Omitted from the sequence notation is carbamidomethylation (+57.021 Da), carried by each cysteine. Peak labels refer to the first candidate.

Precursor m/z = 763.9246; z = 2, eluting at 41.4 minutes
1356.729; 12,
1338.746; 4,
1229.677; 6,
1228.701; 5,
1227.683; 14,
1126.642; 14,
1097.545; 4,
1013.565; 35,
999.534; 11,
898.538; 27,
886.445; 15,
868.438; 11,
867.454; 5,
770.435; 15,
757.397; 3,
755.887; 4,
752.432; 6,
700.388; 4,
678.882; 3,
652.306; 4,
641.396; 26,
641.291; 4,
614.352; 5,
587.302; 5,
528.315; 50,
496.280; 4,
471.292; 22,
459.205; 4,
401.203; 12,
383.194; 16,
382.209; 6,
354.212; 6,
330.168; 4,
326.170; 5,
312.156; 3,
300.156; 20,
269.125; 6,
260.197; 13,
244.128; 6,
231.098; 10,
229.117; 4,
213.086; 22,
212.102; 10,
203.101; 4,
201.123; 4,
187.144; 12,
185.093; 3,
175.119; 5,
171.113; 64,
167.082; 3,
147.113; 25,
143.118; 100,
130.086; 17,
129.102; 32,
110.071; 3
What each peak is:
| m/z | ion |
|---|---|
| 143.118 | a2+ |
| 171.113 | b2+ |
| 528.315 | y5+ |
| 1013.565 | y9+ |
| 129.102 | y1-H2O+ |
| 898.538 | y8+ |
| 641.396 | y6+ |
| 147.113 | y1+ |
| 471.292 | y4+ |
| 213.086 | internal ET-H2O |
| 300.156 | b3+ |
| 130.086 | y1-NH3+ |
| 383.194 | b4-H2O+ |
| 886.445 | b8+ |
| 770.435 | y7+ |
| 1126.642 | y10+ |
| 1227.683 | y11+ |
| 260.197 | y2+ |
| 401.203 | b4+ |
| 1356.729 | y12+ |
| 868.438 | b8-H2O+ |
| 999.534 | b9+ |
| 212.102 | internal PN |
| 231.098 | internal ET |
| 244.128 | internal DK |
| 382.209 | internal IGPN |
| 269.125 | internal GPN |
| 614.352 | y11++ |
| 229.117 | internal VE |
| 201.123 | internal VE-CO |
| 496.280 | b5-H2O+ |
| 1338.746 | y12-H2O+ |
| 459.205 | internal ETLD |
| 203.101 | internal ET-CO |
| 330.168 | internal VET |
| 312.156 | internal VET-H2O |
| 757.397 | b7+ |
| 678.882 | y12++ |
Putative peptide: AVETLDKQ(deam)IGPNIK [moderate, 70%]; else AVETLDKQ(deam)IGPNLK [very low, 30%]

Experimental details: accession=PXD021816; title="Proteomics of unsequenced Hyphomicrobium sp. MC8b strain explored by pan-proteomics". Species: Hyphomicrobium sp. MC8b. Conditions of this sample: strain: MC8b; material: cells; medium: mineral minimal medium; time: exponential phase; genome: PRJEB40967. The protease here was trypsin. Instrument | Q Exactive HF.